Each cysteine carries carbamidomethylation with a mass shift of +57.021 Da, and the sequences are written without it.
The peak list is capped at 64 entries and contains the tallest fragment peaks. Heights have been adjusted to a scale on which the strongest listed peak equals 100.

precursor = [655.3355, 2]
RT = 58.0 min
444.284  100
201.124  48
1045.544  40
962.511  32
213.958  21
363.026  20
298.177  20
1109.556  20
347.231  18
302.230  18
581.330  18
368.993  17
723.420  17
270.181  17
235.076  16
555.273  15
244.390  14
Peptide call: SIM(+15.99)SFFHPK(+72.02)K 70% / something unlisted 30%
Ions assigned: 347.23 -> y2, 444.28 -> y3, 581.33 -> y4, 962.51 -> y7, 1109.56 -> y8, 555.27 -> y8 2+, 201.12 -> b2, 1045.54 -> y8-CH4SO, 235.08 -> int. M(+15.99)S, 270.18 -> int. PK(+72.02)-CO, 298.18 -> int. PK(+72.02)

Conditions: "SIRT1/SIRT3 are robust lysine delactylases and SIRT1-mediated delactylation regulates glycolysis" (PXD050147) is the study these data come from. The biological material was derived from Homo sapiens. The study asks whether the sirtuins SIRT1 and SIRT3 remove lysine lactylation (Kla) and which proteins they target. Proteins from wild-type, SIRT1 knockout and SIRT3 knockout HepG2 cells were digested, and lactylated or acetylated peptides were enriched with pan-specific antibodies and quantified. The digestion used trypsin. How were the spectra acquired? On Q Exactive HF, using HCD.